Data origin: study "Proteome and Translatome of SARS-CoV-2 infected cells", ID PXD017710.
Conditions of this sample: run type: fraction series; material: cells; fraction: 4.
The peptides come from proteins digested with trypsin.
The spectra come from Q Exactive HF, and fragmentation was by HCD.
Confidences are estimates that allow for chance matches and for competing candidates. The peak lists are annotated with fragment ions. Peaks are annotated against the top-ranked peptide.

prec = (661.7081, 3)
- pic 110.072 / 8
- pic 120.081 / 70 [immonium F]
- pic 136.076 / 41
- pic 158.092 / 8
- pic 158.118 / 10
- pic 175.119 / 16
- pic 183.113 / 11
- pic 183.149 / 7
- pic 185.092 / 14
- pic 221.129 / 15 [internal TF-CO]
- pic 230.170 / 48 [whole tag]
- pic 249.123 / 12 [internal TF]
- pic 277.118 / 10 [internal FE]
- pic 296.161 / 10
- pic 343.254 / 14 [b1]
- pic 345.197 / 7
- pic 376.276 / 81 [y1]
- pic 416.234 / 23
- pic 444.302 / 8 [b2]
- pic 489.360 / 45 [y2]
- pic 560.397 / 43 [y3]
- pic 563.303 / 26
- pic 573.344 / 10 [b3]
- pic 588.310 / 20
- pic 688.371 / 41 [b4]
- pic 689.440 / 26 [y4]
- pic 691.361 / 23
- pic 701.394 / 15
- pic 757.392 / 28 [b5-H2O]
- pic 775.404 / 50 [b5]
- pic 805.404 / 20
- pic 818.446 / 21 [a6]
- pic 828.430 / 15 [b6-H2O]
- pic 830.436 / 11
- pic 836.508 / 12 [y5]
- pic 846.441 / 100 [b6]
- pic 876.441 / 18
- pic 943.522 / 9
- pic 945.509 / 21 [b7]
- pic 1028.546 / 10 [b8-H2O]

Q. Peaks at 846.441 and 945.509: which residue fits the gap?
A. For a gap of 99.068, the match is valine (V), with residue mass 99.068.

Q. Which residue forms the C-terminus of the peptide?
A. K, lysine.

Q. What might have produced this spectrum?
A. [+229.1629]-ITEDSAVTTFEALK[+229.1629]
Confidence in the match: near certain
Probably mixed in: [+229.1629]-DAFQNAYLELGGLGER, 3+, precursor 661.34. Ions: y1 175.119, b2 416.234, b3 563.303, y6 588.310, b4 691.361, y7 701.394, b5 805.404, y8 830.436, b6 876.441, y9 943.522